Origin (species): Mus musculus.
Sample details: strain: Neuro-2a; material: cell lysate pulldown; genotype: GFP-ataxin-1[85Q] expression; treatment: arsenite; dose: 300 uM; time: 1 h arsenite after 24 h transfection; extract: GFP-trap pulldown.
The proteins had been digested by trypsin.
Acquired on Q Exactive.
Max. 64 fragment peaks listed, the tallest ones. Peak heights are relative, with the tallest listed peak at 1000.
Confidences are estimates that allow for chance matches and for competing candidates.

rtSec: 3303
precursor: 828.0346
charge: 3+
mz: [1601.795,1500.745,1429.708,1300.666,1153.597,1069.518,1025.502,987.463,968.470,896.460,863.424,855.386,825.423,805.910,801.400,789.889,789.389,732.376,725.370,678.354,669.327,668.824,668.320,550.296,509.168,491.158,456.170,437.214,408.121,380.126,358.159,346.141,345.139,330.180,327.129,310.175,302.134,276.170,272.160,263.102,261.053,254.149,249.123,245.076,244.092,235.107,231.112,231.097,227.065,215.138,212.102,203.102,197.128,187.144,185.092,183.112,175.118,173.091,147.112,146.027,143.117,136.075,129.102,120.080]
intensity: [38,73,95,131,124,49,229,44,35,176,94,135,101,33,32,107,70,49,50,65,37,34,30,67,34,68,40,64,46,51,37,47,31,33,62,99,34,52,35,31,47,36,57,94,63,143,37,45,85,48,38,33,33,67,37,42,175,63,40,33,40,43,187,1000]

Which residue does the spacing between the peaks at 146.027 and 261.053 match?
The interval measures 115.026 and matches aspartate (D), residue mass 115.027.

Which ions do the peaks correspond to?
| m/z | ion |
|---|---|
| 175.118 | y1 +R |
| 437.214 | y3 +FD |
| 550.296 | y4 +L |
| 678.354 | y5 +Q |
| 825.423 | y6 +F |
| 896.460 | y7 +A |
| 1025.502 | y8 +E |
| 1153.597 | y9 +K |
| 1300.666 | y10 +F |
| 1429.708 | y11 +E |
| 1500.745 | y12 +A |
| 1601.795 | y13 +T |
| 801.400 | y13++ |
| 987.463 | y16++ +EDQ |
| 146.027 | b1 +(ac)-C |
| 261.053 | b2 +D |
| 408.121 | b3 +F |
| 509.168 | b4 +T |
| 491.158 | b4-H2O |
| 380.126 | a3 |
| 173.091 | int. TA |
| 203.102 | int. TE-CO |
| 227.065 | int. ED-H2O |
| 231.097 | int. TE |
| 231.112 | int. FT-H2O |
| 235.107 | int. DF-CO |
| 244.092 | int. DQ |
| 245.076 | int. ED |
| 249.123 | int. FT |
| 263.102 | int. DF |
| 276.170 | int. FK |
| 302.134 | int. TAE |
| 327.129 | int. DQT-H2O |
| 345.139 | int. DQT |
| 120.080 | immonium F |

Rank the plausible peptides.
(ac)-CDFTEDQTAEFKEAFQLFDR
Match probability: 99%